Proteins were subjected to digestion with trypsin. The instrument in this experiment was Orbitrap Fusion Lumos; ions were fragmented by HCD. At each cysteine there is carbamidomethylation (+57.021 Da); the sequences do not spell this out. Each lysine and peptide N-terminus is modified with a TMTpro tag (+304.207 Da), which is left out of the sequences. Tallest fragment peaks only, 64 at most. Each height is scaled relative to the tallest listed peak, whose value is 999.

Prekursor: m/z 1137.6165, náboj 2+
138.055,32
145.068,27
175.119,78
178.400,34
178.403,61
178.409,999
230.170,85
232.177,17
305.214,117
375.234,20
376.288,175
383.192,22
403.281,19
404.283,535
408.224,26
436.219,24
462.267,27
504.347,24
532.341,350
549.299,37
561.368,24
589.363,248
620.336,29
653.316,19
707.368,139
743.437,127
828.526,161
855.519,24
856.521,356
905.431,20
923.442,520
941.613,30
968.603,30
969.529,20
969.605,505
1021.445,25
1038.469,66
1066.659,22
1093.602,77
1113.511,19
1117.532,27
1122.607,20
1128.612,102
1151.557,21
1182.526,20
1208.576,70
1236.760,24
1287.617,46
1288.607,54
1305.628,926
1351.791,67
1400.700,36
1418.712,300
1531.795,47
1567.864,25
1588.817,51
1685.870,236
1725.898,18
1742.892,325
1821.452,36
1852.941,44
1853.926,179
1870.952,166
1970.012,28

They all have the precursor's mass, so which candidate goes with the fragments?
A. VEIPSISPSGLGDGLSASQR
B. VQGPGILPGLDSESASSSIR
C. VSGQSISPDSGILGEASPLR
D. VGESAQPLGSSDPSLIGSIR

B, sequence VQGPGILPGLDSESASSSIR. Count the b and y ions that match: 4 for A, 28 for B, 3 for C and 4 for D.

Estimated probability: 99%
Peak labels: y1 at 175.119; intact tag at 305.214; y3 at 375.234; a1 at 376.288; internal PGLD at 383.192; b1 at 404.283; y4 at 462.267; a2 at 504.347; b2 at 532.341; y5 at 549.299; a3 at 561.368; b3 at 589.363; y6 at 620.336; y13^2+ at 653.316; y7 at 707.368; b5 at 743.437; a6 at 828.526; b6 at 856.521; y9-H2O at 905.431; y9 at 923.442; a7 at 941.613; b7 at 969.605; y10-NH3 at 1021.445; y10 at 1038.469; b8 at 1066.659; p-H2O^2+ at 1128.612; y11 at 1151.557; y12 at 1208.576; b10 at 1236.760; y13-H2O at 1287.617; y13-NH3 at 1288.607; y13 at 1305.628; b11 at 1351.791; y14-H2O at 1400.700; y14 at 1418.712; y15 at 1531.795; b13 at 1567.864; y16 at 1588.817; y17 at 1685.870; y18 at 1742.892; y19-H2O at 1852.941; y19-NH3 at 1853.926; y19 at 1870.952; b18-NH3 at 1970.012